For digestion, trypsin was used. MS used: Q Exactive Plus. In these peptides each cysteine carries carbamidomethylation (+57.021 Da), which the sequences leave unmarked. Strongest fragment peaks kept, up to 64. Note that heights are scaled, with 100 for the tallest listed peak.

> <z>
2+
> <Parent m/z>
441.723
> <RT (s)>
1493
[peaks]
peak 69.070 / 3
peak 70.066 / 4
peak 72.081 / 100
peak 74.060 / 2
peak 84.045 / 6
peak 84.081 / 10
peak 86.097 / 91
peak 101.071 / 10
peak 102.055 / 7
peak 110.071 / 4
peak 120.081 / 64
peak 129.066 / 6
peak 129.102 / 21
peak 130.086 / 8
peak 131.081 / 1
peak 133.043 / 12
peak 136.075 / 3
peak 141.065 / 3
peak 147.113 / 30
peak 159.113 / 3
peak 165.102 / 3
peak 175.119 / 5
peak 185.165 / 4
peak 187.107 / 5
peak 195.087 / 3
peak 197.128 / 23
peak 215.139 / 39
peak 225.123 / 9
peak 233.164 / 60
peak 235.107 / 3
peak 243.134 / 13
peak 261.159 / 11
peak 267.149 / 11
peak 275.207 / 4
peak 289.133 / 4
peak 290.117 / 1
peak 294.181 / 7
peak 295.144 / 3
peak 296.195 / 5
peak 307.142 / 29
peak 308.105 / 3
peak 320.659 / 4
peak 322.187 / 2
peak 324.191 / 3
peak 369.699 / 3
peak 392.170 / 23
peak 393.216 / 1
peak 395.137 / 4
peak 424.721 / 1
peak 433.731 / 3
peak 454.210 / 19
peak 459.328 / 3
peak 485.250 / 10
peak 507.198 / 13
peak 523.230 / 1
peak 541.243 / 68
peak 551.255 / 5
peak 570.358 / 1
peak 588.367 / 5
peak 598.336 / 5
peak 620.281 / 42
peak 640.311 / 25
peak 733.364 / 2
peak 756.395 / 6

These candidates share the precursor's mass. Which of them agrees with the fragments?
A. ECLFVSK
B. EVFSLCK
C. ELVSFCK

C, that is, ELVSFCK.

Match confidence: high
Peaks accounted for: 72.081 Imm-V; 84.045 Imm-E-18; 84.081 Imm-K-17; 86.097 Imm-L/I; 102.055 a1; 120.081 Imm-F; 129.102 y1-18; 130.086 y1-17; 133.043 Imm-C(cam); 147.113 y1; 159.113 internal VS-28; 187.107 internal VS; 215.139 a2; 225.123 b2-18; 235.107 internal SF; 243.134 b2; 289.133 y2-18; 290.117 y2-17; 307.142 y2; 308.105 internal FC; 320.659 y5^2; 324.191 b3-18; 395.137 internal SFC; 454.210 y3; 523.230 y4-18; 541.243 y4; 640.311 y5